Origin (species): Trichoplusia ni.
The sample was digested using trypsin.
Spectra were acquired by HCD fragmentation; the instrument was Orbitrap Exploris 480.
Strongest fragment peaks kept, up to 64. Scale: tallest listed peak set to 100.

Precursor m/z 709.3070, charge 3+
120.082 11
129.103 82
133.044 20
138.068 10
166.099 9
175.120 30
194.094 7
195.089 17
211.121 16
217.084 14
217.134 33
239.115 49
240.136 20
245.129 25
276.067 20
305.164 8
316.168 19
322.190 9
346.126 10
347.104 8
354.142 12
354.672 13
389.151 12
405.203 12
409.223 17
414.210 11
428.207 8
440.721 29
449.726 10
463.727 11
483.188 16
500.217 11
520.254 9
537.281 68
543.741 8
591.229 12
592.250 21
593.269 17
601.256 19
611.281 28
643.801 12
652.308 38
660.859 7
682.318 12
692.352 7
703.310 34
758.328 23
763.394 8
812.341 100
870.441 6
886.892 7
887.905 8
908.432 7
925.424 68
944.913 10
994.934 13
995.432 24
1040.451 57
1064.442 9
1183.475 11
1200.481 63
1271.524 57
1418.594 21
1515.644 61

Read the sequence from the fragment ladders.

In neutral form, the 3+ precursor at m/z 709.3070 has a mass of 2124.899 Da.

y series, reading in from the C-terminus, initial value water plus a proton (19.018):
y1 175.120: +156.102 = R
y2 322.190: +147.070 = F
y3 409.223: +87.033 = S
y4 537.281: +128.058 = Q
y5 652.308: +115.027 = D
y6 812.341: +160.033 = C(+57.02)
y7 925.424: +113.083 = L/I
y8 1040.451: +115.027 = D
y9 1200.481: +160.030 = C(+57.02)
y10 1271.524: +71.043 = A
y11 1418.594: +147.070 = F
y12 1515.644: +97.050 = P
Final y -> MH+: 610.26 = a gap, not read here

The b ladder begins at 1.007 (a proton) and is read from the N-terminus:
b2 239.115: +238.108 = a mass that would fit H + T
b3 354.142: +115.027 = D
b4 483.188: +129.046 = E
b5 611.281: +128.093 = K

That gives [238.108 Da]DEKPFAC[Carbamidomethyl]DLC[Carbamidomethyl]DQSFR; these steps do not settle the rest. Each L may be isoleucine.

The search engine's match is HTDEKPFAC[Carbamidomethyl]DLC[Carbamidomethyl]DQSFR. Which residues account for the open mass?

238.108: HT, 238.107 by calculation
The whole peptide comes to 2124.899 Da, against 2124.899 measured.

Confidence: 99%
Interpreted peaks: 120.082 (imm F); 133.044 (imm C(cam)); 175.120 (y1); 211.121 (a2); 217.084 (internal TD); 217.134 (internal PF-CO); 239.115 (b2); 245.129 (internal PF); 276.067 (internal C[Carbamidomethyl]D); 305.164 (y2-NH3); 316.168 (internal PFA); 322.190 (y2); 346.126 (internal TDE); 347.104 (internal AC[Carbamidomethyl]D); 354.142 (b3); 354.672 (b6++); 389.151 (internal C[Carbamidomethyl]DL); 409.223 (y3); 428.207 (b7++); 463.727 (b8++); 483.188 (b4); 520.254 (y4-NH3); 537.281 (y4); 543.741 (b9++); 591.229 (internal PFAC[Carbamidomethyl]D); 592.250 (b10-H2O++); 593.269 (b5-H2O); 601.256 (b10++); 611.281 (b5); 652.308 (y5); 703.310 (parent-H2O+++); 758.328 (y12++); 812.341 (y6); 886.892 (y14++); 908.432 (b8-H2O); 925.424 (y7); 994.934 (y16++); 995.432 (y16++ isotope); 1040.451 (y8); 1200.481 (y9); 1271.524 (y10); 1418.594 (y11); 1515.644 (y12)